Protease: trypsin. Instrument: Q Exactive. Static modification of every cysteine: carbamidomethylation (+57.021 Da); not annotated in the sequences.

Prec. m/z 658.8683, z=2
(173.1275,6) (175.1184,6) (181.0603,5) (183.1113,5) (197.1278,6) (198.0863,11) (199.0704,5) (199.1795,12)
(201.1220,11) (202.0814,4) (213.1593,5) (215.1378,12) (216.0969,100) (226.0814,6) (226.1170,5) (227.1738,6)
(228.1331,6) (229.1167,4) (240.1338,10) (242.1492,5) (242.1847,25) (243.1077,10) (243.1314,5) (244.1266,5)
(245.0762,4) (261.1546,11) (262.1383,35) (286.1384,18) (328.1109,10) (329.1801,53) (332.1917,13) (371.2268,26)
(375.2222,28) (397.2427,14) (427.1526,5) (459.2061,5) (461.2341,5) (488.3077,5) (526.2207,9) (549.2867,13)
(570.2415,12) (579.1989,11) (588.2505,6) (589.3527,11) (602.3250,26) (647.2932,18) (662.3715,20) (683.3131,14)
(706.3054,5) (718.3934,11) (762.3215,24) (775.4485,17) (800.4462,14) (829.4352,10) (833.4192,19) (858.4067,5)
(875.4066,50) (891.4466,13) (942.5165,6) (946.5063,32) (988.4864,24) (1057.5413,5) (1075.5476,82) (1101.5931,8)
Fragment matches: {"262.14": "y2 +DK", "375.22": "y3 +I", "488.31": "y4 +I", "589.35": "y5 +T", "718.39": "y6 +E", "833.42": "y7 +D", "946.51": "y8 +L", "1075.55": "y9 +E", "602.33": "y10++ +K", "242.18": "b2 +IK", "371.23": "b3 +E", "942.52": "b8", "244.13": "y2-H2O", "1057.54": "y9-H2O", "459.21": "int LDET"}
Sequence: IKELDETIIDK
Posterior probability: 0.99
Molecular formula: C58H101N13O21
Calculated monoisotopic mass: 1315.7235 Da
Measured neutral mass: 1315.722 Da